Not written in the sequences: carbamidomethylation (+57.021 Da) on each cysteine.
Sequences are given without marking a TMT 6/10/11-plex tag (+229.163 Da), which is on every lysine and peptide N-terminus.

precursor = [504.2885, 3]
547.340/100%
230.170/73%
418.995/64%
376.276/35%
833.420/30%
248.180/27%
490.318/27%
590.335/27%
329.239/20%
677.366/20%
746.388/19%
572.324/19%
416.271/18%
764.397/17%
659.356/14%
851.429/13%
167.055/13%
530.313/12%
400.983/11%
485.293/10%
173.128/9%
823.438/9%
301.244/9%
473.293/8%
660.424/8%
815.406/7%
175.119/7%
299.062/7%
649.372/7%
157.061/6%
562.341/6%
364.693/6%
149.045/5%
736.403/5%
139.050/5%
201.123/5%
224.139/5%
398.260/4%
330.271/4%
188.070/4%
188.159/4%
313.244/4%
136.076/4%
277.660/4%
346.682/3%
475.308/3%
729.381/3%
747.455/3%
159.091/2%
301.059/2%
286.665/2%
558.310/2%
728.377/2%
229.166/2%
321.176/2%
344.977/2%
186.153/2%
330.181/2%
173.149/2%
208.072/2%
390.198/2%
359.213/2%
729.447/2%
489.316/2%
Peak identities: y1 376.28 | y2 490.32 | y3 547.34 | y4 660.42 | y5 747.46 | b1 329.24 | b2 416.27 | b4 590.34 | b5 677.37 | b6 764.40 | b7 851.43 | y2-NH3 473.29 | y3-NH3 530.31 | y5-H2O 729.45 | b2-H2O 398.26 | b3-H2O 485.29 | b4-H2O 572.32 | b5-H2O 659.36 | b6-H2O 746.39 | b7-H2O 833.42 | a1 301.24 | a3 475.31 | a4 562.34 | a5 649.37 | a6 736.40 | a7 823.44 | int. SL-CO 173.13 | int. SL 201.12 | intact tag 230.17
Peptide call: VSSSSSSLGNK [very strong, 99%]
Elemental formula: C57[13C]8H113N15[15N]2O23 | Calculated mass: 1509.8404 Da | Intensity explained: 71% | Protein match: Zinc finger C2HC domain-containing protein 1A (ZC2HC1A, Q96GY0) | Residues: 208-218 | Residues whose order the peaks leave open: none

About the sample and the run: Derived from Homo sapiens. Sample conditions: material: lung tissue; clinical group: never-smoker lung adenocarcinoma without EGFR or ALK alteration; extract: tryptic peptides, high-pH reversed-phase fraction, global proteome; fraction: 4. The proteins were cleaved with trypsin. The fragmentation method was HCD, and the measurements were made on Q Exactive.